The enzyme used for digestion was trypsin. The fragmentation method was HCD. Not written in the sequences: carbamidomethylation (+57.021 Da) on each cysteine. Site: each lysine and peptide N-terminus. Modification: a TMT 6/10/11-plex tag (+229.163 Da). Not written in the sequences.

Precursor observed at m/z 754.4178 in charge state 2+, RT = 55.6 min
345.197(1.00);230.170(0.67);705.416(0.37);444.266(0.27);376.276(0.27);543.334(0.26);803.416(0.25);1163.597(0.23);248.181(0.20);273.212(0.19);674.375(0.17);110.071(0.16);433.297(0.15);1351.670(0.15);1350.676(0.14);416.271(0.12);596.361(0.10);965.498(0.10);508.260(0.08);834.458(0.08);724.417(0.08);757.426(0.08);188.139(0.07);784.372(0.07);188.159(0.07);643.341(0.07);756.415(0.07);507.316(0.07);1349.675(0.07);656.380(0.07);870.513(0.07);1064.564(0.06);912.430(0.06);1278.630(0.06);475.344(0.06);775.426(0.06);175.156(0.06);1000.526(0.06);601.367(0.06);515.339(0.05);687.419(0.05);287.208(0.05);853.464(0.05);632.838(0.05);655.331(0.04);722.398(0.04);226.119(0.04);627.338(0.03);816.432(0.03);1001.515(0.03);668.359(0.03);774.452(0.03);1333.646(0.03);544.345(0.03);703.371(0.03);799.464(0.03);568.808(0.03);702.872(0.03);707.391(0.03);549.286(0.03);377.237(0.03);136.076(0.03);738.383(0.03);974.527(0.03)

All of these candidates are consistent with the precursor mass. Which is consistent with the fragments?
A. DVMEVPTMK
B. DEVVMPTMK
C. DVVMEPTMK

Choose C, DVVMEPTMK. Matched b and y ions: 8 for A, 6 for B and 12 for C.

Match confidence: confident
Fragment ions:
y1 376.28
y2 507.32
y4 705.42
y5 834.46
y6 965.50
y7 1064.56
b1 345.20
b2 444.27
b3 543.33
b4 674.38
b5 803.42
b7 1001.52
a2 416.27
a3 515.34
a5 775.43
tag ion 230.17